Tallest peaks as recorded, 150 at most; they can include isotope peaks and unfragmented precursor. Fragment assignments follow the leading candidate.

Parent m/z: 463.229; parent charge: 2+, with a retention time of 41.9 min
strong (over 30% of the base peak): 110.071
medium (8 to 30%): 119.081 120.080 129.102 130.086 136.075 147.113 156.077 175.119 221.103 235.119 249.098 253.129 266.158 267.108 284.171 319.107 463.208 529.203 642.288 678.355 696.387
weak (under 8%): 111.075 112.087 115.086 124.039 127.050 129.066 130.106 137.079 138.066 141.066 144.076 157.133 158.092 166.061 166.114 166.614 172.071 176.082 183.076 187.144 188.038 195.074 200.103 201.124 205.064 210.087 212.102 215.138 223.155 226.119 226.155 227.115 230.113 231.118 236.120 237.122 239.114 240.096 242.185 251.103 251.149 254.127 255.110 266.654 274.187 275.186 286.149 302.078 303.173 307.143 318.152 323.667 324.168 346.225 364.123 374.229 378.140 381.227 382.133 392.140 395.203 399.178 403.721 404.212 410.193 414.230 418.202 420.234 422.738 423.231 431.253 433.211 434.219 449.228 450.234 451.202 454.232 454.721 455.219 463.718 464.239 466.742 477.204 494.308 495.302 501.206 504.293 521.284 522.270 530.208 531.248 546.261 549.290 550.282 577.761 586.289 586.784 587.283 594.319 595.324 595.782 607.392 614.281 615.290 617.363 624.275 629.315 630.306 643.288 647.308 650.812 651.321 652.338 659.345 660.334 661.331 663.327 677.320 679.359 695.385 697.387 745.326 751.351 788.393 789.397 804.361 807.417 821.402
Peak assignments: 147.11: y1 +K, 284.17: y2 +H, 659.35: y5 +DFL, 788.39: y6 +E, 267.11: b2 +HE, 382.13: b3 +D, 529.20: b4 +F, 642.29: b5 +L, 129.10: y1-H2O, 130.09: y1-NH3, 266.16: y2-H2O, 249.10: b2-H2O, 364.12: b3-H2O, 624.28: b5-H2O, 239.11: a2, 501.21: a4, 110.07: immonium H, 120.08: immonium F, 111.08: immonium H+i, 130.11: y1-H2O+i, 530.21: b4+i, 643.29: b5+i, 789.40: y6+i
Plausible peptides:
  HEDFLHK: near certain, 99%
Modified residues: none
Bond coverage: 6 of 6
Organism: Mus musculus
Measured neutral mass: 924.443 Da
Order not shown by the fragments: none

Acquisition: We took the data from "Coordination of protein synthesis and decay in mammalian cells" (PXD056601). Species of origin: Mus musculus. The peptides result from digestion with trypsin. MS2 spectra: HCD, acquired on Orbitrap Exploris 480.